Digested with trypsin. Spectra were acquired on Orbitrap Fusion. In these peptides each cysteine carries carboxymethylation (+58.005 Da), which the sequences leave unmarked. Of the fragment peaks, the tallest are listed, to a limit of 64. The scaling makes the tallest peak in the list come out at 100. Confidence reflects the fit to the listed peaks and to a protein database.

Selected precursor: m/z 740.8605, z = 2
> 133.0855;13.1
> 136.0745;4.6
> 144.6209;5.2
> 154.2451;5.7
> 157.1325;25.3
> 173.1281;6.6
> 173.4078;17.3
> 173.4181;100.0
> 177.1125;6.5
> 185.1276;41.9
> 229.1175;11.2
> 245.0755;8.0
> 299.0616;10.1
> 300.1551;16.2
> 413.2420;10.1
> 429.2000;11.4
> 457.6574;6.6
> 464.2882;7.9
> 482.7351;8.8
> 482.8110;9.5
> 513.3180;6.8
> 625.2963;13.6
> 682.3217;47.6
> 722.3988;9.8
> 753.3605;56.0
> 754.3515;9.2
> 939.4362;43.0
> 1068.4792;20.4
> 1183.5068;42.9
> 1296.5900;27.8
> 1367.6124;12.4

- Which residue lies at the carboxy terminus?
  Residue: lysine (K).

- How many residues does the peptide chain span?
  The peptide has 13 residues.

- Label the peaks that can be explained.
  a2 157.1325 | b2 185.1276 | int LD 229.1175 | int DE 245.0755 | int ALD 300.1551 | b4 413.2420 | int ALDE 429.2000 | y4 464.2882 | y5 625.2963 | y6 682.3217 | y7 753.3605 | y8 939.4362 | y9 1068.4792 | y10 1183.5068 | y11 1296.5900 | y12 1367.6124

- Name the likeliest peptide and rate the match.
  #1 IALDEWAGCFGIK [near certain]

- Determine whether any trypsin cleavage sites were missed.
  The peptide contains none.